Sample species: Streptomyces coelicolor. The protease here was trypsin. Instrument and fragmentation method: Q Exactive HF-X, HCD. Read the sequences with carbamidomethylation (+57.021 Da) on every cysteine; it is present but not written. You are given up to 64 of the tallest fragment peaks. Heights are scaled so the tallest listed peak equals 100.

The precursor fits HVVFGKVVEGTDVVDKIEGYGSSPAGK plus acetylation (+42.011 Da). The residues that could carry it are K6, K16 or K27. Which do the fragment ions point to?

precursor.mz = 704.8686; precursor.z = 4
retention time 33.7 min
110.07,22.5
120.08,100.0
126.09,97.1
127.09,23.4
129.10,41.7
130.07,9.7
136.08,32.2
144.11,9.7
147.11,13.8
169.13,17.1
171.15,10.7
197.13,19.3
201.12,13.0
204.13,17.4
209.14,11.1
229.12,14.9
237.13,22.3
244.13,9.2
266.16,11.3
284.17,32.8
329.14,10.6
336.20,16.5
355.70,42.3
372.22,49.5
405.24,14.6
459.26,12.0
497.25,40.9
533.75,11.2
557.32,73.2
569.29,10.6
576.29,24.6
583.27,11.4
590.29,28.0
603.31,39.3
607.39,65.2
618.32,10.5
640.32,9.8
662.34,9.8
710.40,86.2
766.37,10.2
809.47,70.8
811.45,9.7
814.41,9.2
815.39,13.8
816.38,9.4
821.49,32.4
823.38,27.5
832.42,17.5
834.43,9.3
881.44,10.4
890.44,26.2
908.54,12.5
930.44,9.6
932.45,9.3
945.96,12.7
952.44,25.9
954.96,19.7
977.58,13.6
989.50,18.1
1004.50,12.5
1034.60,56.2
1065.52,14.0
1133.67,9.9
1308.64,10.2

Checked against b6++ at 355.70, b6 at 710.40 and b7 at 809.47: K6 fits, no fit for K16. y4 at 372.22, b6 at 710.40 and b7 at 809.47 can be explained by K6 but not by K27. K6 is the modified position, so the peptide reads HVVFGK(+42.01)VVEGTDVVDKIEGYGSSPAGK.

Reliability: 0.99
Peaks accounted for:
110.07: immonium H
120.08: immonium F
126.09: immonium K(ac)-NH3
129.10: y1-H2O
136.08: immonium Y
147.11: y1
201.12: internal VE-CO
204.13: y2
209.14: a2
229.12: internal VE
237.13: b2
244.13: internal DK
329.14: internal GSSP
336.20: b3
355.70: b6++
372.22: y4
405.24: b7++
459.26: y5
603.31: y7
710.40: b6
766.37: y8
809.47: b7
881.44: y18-H2O++
890.44: y18++
908.54: b8
945.96: y19-H2O++
952.44: y10
954.96: y19++
1004.50: y20++
1065.52: y11
1308.64: y13